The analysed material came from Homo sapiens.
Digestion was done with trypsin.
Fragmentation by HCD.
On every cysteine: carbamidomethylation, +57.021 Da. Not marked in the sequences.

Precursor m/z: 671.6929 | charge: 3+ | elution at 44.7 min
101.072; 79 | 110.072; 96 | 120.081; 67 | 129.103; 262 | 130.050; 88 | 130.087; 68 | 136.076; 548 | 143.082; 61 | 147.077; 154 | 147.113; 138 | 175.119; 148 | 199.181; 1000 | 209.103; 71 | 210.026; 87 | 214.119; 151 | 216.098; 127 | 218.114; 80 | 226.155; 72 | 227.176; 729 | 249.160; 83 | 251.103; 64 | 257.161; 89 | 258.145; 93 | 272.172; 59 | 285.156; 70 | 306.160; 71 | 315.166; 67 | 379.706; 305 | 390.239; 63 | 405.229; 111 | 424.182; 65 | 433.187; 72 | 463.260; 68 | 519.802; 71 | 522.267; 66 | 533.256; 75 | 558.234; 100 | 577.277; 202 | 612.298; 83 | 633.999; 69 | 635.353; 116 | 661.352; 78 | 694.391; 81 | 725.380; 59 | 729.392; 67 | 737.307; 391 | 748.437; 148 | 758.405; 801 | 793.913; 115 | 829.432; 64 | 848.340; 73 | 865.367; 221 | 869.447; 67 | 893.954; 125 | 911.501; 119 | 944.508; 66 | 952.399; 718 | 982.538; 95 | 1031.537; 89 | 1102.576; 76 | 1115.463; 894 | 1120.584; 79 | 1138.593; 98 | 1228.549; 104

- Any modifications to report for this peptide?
  No modification to report.

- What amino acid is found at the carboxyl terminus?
  Lysine (K).

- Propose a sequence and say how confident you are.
  LLEAHALYASSVPKEEQK, 99%

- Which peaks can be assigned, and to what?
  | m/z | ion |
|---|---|
| 147.113 | y1 |
| 533.256 | y4 |
| 661.352 | y5 |
| 758.405 | y6 |
| 379.706 | y6(2+) |
| 944.508 | y8 |
| 1031.537 | y9 |
| 1102.576 | y10 |
| 725.380 | y13(2+) |
| 793.913 | y14(2+) |
| 829.432 | y15(2+) |
| 893.954 | y16(2+) |
| 633.999 | y17(3+) |
| 227.176 | b2 |
| 635.353 | b6 |
| 748.437 | b7 |
| 911.501 | b8 |
| 982.538 | b9 |
| 129.103 | y1-18 |
| 130.087 | y1-17 |
| 257.161 | y2-18 |
| 258.145 | y2-17 |
| 1138.593 | b11-18 |
| 199.181 | a2 |
| 209.103 | int AH |
| 226.155 | int PK |
| 612.298 | int PKEEQ |
| 101.072 | Imm-Q |
| 110.072 | Imm-H |
| 136.076 | Imm-Y |